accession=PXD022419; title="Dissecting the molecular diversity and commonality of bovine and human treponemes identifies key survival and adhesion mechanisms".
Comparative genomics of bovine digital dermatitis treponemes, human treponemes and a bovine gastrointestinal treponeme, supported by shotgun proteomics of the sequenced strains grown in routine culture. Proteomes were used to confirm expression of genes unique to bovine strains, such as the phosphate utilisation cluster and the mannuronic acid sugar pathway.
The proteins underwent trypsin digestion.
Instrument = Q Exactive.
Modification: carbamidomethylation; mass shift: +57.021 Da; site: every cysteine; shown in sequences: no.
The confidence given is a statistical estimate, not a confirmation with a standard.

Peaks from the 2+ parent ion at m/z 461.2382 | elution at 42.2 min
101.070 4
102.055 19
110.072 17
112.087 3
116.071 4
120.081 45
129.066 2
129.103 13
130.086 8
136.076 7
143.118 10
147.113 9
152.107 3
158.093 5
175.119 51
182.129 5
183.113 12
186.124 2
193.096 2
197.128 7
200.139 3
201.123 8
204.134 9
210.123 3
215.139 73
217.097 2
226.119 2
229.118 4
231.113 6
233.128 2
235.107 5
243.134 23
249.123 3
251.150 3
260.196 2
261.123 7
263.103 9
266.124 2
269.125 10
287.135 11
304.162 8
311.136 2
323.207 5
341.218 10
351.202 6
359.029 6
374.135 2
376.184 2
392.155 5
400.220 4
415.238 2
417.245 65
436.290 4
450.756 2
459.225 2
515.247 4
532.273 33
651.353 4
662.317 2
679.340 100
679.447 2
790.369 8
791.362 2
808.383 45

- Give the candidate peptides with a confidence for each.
    LEFDIER (very high, 99%)

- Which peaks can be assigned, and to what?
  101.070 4 ?
102.055 19 immonium E
110.072 17 ?
112.087 3 immonium R-NH3
116.071 4 ?
120.081 45 immonium F
129.066 2 ?
129.103 13 ?
130.086 8 ?
136.076 7 ?
143.118 10 ?
147.113 9 ?
152.107 3 ?
158.093 5 y1-NH3
175.119 51 y1
182.129 5 ?
183.113 12 ?
186.124 2 ?
193.096 2 ?
197.128 7 ?
200.139 3 ?
201.123 8 internal DI-CO
204.134 9 ?
210.123 3 ?
215.139 73 a2
217.097 2 ?
226.119 2 ?
229.118 4 internal DI
231.113 6 ?
233.128 2 ?
235.107 5 internal FD-CO
243.134 23 b2
249.123 3 ?
251.150 3 ?
260.196 2 ?
261.123 7 ?
263.103 9 internal FD
266.124 2 ?
269.125 10 ?
287.135 11 y2-NH3
304.162 8 y2
311.136 2 ?
323.207 5 ?
341.218 10 ?
351.202 6 ?
359.029 6 ?
374.135 2 ?
376.184 2 internal FDI
392.155 5 ?
400.220 4 y3-NH3
415.238 2 ?
417.245 65 y3
436.290 4 ?
450.756 2 ?
459.225 2 ?
515.247 4 y4-NH3
532.273 33 y4
651.353 4 ?
662.317 2 y5-NH3
679.340 100 y5
679.447 2 ?
790.369 8 y6-H2O
791.362 2 y6-NH3
808.383 45 y6

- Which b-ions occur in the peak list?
  b2.

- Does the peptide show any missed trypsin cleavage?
  The peptide contains none.

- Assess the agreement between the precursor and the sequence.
  By calculation the m/z is 461.2374, which means an error of +1.6 ppm.

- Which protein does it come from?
  Large ribosomal subunit protein bL9 (rplI, S6A8J5, Treponema pedis), residues 105 to 111.